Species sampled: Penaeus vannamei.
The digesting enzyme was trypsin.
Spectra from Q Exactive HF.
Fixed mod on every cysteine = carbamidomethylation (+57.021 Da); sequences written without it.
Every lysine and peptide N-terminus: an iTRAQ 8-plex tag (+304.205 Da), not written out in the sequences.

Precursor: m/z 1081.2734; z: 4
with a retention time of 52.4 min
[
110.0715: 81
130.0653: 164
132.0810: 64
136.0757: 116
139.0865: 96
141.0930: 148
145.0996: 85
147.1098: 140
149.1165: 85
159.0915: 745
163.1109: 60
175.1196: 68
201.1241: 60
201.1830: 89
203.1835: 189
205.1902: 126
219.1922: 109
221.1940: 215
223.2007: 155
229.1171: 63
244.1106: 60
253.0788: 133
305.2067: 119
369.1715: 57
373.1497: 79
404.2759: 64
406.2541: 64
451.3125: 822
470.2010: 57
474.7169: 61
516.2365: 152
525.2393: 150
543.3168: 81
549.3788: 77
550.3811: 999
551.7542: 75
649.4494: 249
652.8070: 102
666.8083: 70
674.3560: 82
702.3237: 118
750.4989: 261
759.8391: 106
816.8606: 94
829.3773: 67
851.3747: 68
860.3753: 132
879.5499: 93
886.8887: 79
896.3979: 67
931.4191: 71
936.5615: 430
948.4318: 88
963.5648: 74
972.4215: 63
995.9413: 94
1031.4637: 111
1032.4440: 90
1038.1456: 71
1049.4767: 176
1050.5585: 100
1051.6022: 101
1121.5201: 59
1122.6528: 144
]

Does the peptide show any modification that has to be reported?
No, nothing to report.

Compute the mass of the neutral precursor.
4321.064 Da, where the mass equals 4 times (m/z − 1.00728).

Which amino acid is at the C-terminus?
Lysine, K.

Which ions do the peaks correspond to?
Imm-H at 110.0715; Imm-W at 159.0915; TV internal at 201.1241; WAD internal at 373.1497; b(1) at 406.2541; y(1) at 451.3125; PWAD internal at 470.2010; b(5) 2+ at 474.7169; b(6)-H2O 2+ at 516.2365; b(6) 2+ at 525.2393; b(2) at 543.3168; y(2) at 550.3811; y(3) at 649.4494; b(8) 2+ at 666.8083; b(3) at 674.3560; b(9) 2+ at 702.3237; y(4) at 750.4989; b(10) 2+ at 759.8391; b(11) 2+ at 816.8606; b(12)-H2O 2+ at 851.3747; b(12) 2+ at 860.3753; y(5) at 879.5499; b(13)-H2O 2+ at 886.8887; b(14) 2+ at 931.4191; y(6) at 936.5615; b(5) at 948.4318; b(23) 3+ at 972.4215; b(15) 2+ at 995.9413; b(6)-H2O at 1031.4637; b(6)-NH3 at 1032.4440; b(6) at 1049.4767; y(7) at 1122.6528

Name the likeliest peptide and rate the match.
THMCNTPWADNSAAEPEHLEFDGLTAWGETVVK
Estimated probability: 0.99

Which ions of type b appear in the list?
b1, b2, b3, b5, b6, b8, b9, b10, b11, b12, b14, b15 and b23.

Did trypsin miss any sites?
None were missed.

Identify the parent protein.
Dipeptidase (C7M84_020850, A0A3R7P503), residues 212 to 244.